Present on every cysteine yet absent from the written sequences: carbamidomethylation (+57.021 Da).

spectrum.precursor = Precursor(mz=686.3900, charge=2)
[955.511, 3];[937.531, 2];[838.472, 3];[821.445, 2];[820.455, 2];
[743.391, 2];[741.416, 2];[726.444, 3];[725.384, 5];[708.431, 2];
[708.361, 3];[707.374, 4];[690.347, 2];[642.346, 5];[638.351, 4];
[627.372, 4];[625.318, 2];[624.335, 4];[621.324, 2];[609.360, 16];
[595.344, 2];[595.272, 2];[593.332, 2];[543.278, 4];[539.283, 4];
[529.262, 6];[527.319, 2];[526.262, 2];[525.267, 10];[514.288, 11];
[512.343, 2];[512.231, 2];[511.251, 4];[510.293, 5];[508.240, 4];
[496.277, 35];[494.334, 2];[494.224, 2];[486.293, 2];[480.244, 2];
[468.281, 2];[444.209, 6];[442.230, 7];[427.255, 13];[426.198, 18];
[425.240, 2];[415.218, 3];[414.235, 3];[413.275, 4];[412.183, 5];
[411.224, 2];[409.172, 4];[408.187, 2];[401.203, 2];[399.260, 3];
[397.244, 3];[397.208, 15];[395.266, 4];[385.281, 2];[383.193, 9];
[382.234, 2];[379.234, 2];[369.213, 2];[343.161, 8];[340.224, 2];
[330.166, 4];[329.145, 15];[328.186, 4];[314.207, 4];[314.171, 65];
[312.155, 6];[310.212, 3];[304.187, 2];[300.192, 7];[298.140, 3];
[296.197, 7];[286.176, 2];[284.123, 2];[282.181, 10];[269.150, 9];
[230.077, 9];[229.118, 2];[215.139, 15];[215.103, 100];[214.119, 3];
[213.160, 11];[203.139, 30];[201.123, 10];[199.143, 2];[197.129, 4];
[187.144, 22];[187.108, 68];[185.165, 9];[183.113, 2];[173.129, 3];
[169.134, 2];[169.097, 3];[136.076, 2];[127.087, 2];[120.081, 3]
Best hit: DVVLSIVNDLTIA
Match probability: 99%
Modifications: none
Theoretical neutral mass: 1370.7657 Da
Cleavages seen: 9 of 12
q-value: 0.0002
Precursor neutral mass: 1370.765 Da
Fragment annotation: 215.10 b2; 187.11 a2; 314.17 b3; 496.28 b5-H2O; 203.14 y2; 187.14 int LT-CO; 609.36 b6-H2O; 329.15 int VND; 215.14 int LT; 427.26 b4; 213.16 int VL; 514.29 b5; 282.18 int VLS-H2O; 201.12 int LS; 230.08 int ND; 185.17 int VL-CO; 343.16 int NDL; 300.19 int VLS; 442.23 int IVND; 296.20 int LSI-H2O; 312.16 int DLT-H2O; 444.21 int NDLT; 413.28 int VLSI; 197.13 int LT-H2O; 627.37 b6; 314.21 int LSI; 330.17 int DLT; 414.24 int SIVN; 173.13 int LS-CO; 214.12 int VN; 399.26 y4-H2O; 726.44 b7; 955.51 b9; 286.18 a3; 229.12 int DL; 304.19 y3; 486.29 a5; 708.43 b7-H2O; 199.14 int VV; 183.11 int LS-H2O

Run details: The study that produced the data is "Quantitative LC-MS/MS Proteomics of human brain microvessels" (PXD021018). The sample analysed here came from Homo sapiens. Recorded for this sample: material: brain microvessels; extract: tryptic peptides (FASP). Proteins were proteolysed with trypsin. Peptides were fragmented with HCD and the spectra were recorded on Q Exactive HF.